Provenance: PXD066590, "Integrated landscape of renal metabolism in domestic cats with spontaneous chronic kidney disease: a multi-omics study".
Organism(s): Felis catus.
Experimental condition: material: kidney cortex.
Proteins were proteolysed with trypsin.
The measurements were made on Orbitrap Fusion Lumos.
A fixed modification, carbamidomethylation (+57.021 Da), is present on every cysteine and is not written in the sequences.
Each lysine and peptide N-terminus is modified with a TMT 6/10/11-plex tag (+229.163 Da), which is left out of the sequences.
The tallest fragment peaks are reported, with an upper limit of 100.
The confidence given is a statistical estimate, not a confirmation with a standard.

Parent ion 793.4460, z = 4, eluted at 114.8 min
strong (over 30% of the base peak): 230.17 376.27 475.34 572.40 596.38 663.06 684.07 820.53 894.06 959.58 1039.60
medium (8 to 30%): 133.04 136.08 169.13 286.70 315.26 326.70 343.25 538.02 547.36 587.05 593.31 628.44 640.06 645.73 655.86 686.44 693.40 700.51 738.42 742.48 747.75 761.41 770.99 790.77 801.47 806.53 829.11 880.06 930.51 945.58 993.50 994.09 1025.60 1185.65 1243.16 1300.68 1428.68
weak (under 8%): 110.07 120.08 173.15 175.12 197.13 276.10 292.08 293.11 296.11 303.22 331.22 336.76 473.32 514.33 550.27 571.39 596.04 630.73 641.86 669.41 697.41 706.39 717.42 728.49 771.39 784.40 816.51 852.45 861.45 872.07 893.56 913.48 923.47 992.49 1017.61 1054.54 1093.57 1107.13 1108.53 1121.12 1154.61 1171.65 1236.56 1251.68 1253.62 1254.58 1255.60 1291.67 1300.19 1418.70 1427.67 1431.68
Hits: {"IKPTKPMGVFMCYEDNPVK": 0.99}
Elemental formula: C133[13C]16H240N28[15N]4O36S3
Mass error: +1.1 ppm
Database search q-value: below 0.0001
Protein match: medium-chain acyl-CoA ligase (ACSM1, A0ABI7Z394)
Neutral mass: 3169.755 Da
Residues whose order the peaks leave open: P3-K5, P6-M7
Annotated peaks:
  376.27 y1 +K
  475.34 y2 +V
  572.40 y3 +P
  286.70 y3++
  686.44 y4 +N
  801.47 y5 +D
  930.51 y6 +E
  1093.57 y7 +Y
  343.25 b1 +I
  700.51 b2 +K
  628.44 b5++ +PTK
  742.48 b7++ +PM
  770.99 b8++ +G
  514.33 b8+++
  820.53 b9++ +V
  547.36 b9+++
  894.06 b10++ +F
  596.38 b10+++
  959.58 b11++ +M
  640.06 b11+++
  1039.60 b12++ +C
  693.40 b12+++
  1121.12 b13++ +Y
  747.75 b13+++
  1185.65 b14++ +E
  790.77 b14+++
  1243.16 b15++ +D
  829.11 b15+++
  1300.19 b16++ +N
  669.41 y4-NH3
  913.48 y6-NH3
  1291.67 b16-NH3++
  315.26 a1
  169.13 int PV-CO
  197.13 int PV
  292.08 int MC
  293.11 int YE
  120.08 imm F
  133.04 imm C(cam)
  136.08 imm Y
  230.17 cleaved tag
  1300.68 b16++ isotope